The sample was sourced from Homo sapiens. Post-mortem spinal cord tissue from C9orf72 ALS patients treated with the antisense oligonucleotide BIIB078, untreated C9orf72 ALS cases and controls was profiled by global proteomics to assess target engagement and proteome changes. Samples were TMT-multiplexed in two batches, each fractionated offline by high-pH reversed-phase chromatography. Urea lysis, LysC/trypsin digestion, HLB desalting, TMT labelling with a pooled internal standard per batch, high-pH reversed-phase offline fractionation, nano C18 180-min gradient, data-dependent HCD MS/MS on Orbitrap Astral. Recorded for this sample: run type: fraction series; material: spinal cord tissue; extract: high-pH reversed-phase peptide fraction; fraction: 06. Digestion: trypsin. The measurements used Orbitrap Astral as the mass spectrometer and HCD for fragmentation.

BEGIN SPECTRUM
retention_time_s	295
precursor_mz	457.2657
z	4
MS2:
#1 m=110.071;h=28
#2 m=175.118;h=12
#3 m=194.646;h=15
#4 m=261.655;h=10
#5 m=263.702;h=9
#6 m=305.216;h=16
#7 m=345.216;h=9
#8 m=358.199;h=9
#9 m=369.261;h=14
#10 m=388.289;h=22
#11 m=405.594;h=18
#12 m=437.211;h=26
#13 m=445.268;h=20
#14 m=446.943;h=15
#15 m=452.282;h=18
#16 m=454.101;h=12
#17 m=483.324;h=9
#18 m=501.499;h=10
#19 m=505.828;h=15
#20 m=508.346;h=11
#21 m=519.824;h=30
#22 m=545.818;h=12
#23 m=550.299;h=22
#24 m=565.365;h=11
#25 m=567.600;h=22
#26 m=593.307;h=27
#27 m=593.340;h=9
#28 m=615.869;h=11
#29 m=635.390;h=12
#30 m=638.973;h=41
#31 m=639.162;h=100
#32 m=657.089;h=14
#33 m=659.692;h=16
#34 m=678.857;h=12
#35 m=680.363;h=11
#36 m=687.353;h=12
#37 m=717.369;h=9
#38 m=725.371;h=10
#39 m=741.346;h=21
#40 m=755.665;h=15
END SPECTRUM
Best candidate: [TMTpro]-K[TMTpro]DSVTHLFDR, high
Modifications: a TMTpro tag on the N-terminus and a TMTpro tag on K1
Molecular formula: C69[13C]14H134N18[15N]4O23
Theoretical neutral mass: 1825.0343 Da
Mass error: -0.3 ppm
Explained intensity: 22%
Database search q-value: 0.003
Protein match: Synaptic vesicle membrane protein VAT-1 homolog-like (VAT1L, Q9HCJ6)
Protein's organism: Homo sapiens
Precursor neutral mass: 1825.034 Da
Termini: one end was not made by the enzyme
Peak annotations:
110.071 → imm(H)
175.118 → y1
305.216 → tag ion
369.261 → b1++
437.211 → y3
519.824 → b4++
550.299 → y4
687.353 → y5